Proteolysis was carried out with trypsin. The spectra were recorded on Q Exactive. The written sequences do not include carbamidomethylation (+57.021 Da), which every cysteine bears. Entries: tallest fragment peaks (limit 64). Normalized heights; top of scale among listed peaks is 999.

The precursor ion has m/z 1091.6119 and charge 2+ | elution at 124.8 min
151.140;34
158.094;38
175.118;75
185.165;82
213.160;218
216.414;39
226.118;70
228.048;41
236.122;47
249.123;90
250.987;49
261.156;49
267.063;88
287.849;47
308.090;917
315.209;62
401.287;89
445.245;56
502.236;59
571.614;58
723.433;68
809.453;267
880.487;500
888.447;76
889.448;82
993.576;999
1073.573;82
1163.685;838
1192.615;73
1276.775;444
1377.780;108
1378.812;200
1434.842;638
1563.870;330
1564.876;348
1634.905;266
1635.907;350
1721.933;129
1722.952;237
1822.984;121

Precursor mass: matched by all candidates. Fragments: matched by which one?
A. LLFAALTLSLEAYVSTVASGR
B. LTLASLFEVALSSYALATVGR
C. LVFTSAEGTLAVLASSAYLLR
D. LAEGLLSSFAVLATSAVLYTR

C, namely LVFTSAEGTLAVLASSAYLLR. Count of matched b and y ions: 1 for A, 1 for B, 13 for C and 2 for D.

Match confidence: 0.99
Ion assignments: 158.094 [y1-NH3], 175.118 [y1], 185.165 [a2], 213.160 [b2], 249.123 [internal FT], 401.287 [y3], 809.453 [y7], 880.487 [y8], 888.447 [b9-H2O], 889.448 [b9-H2O M+1], 993.576 [y9], 1163.685 [y11], 1276.775 [y12], 1434.842 [y14], 1563.870 [y15], 1564.876 [y15 M+1], 1634.905 [y16], 1635.907 [y16 M+1], 1721.933 [y17], 1822.984 [y18]